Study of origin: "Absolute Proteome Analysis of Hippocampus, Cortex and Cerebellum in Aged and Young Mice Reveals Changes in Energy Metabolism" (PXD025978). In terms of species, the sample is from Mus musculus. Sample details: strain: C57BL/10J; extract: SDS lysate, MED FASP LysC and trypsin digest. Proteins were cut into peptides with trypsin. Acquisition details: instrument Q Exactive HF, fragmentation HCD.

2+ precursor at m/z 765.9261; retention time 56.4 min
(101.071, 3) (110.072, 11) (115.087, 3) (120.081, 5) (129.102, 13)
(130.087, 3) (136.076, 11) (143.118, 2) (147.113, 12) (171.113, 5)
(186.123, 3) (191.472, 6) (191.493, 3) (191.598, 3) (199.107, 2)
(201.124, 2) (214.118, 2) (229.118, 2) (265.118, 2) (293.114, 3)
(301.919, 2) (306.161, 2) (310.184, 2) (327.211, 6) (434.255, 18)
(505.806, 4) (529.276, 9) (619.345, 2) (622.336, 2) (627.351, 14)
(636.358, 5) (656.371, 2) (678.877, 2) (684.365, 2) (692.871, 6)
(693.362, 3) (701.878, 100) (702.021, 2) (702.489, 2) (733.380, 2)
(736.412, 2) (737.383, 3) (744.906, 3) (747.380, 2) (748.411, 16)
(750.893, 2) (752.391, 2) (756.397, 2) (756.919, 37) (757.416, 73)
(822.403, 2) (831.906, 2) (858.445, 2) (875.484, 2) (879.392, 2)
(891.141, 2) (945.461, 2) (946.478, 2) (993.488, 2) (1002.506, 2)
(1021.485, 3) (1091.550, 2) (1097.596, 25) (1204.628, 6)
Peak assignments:
  147.11 y1 +K
  434.26 y3 +RM
  875.48 y7
  1091.55 y9 +SE
  1204.63 y10 +L
  171.11 b2 +GI
  327.21 b3 +R
  656.37 b6 +LSE
  1097.60 b10
  627.35 b11++ +R
  692.87 b12++ +M
  129.10 y1-H2O
  130.09 y1-NH3
  858.45 y7-NH3
  310.18 b3-NH3
  684.37 b12-NH3++
  143.12 a2
  756.92 parent-H2O++
  757.42 parent-NH3++
  186.12 internal-NV-CO
  201.12 internal-LS
  214.12 internal-NV
  229.12 internal-ID
Best hit: GIRLSENVIDRMK - 0.99
Calculated mass: 1529.8348 Da
Precursor error: +1.9 ppm
Intensity explained: 50%
Bond coverage: 7 of 12
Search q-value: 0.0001
From protein: MICOS complex subunit Mic19 (Chchd3, Q9CRB9)
Position in protein: 25-37
Precursor neutral mass: 1529.838 Da